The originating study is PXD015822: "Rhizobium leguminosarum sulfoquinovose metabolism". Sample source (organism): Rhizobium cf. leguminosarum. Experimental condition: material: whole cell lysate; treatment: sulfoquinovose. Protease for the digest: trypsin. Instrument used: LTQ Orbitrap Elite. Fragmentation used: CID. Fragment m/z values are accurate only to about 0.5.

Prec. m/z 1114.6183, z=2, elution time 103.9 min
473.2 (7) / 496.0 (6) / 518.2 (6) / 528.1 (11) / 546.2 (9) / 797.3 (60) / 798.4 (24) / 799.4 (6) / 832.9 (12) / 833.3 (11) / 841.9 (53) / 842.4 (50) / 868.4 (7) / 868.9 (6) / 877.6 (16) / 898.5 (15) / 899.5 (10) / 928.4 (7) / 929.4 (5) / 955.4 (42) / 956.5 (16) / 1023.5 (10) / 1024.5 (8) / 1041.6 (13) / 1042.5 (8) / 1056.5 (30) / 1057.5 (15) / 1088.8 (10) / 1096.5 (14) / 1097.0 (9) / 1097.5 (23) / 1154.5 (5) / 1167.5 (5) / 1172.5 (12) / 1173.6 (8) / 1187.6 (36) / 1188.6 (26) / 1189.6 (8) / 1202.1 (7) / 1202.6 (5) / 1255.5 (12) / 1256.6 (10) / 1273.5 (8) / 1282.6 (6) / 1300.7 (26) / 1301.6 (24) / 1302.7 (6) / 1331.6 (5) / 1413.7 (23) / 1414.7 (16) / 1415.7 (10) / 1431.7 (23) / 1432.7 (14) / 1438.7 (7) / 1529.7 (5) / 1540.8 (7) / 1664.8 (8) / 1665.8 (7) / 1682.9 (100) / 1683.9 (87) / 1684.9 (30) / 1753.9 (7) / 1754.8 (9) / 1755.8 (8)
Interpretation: LFTLAPGDIIMTGTPAGVGAVAR, probability 90%
Mods: none
Chemical formula: C100H166N26O29S
Precursor error: +8.3 ppm
Explained intensity: 74%
Bonds covered: 10 of 22
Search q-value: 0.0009
Precursor neutral mass: 2227.222 Da
Marked peaks:
1682.9 → y18
1683.9 → y18 M+1
797.3 → y9 or b8-H2O
841.9 → y18++
955.4 → y11
1187.6 → y13
1056.5 → y12
1188.6 → y13 M+1
1300.7 → y14
1301.6 → y14 M+1
1413.7 → y15
1431.7 → b14
1414.7 → y15 M+1
956.5 → y11 M+1
877.6 → y19++
1057.5 → y12 M+1
898.5 → y10
1432.7 → b14 M+1
1041.6 → b10
1255.5 → b12-H2O
1172.5 → b11
832.9 → y18-H2O++
1023.5 → b10-H2O
899.5 → y10 M+1
1256.6 → b12-H2O M+1
546.2 → b5
1754.8 → y19 M+1
1664.8 → y18-H2O
1042.5 → b10 M+1
1273.5 → b12
1173.6 → b11 M+1
473.2 → y5
928.4 → b9
868.4 → y19-H2O++
1753.9 → y19
1282.6 → y14-H2O
518.2 → a5
929.4 → b9 M+1
1154.5 → b11-H2O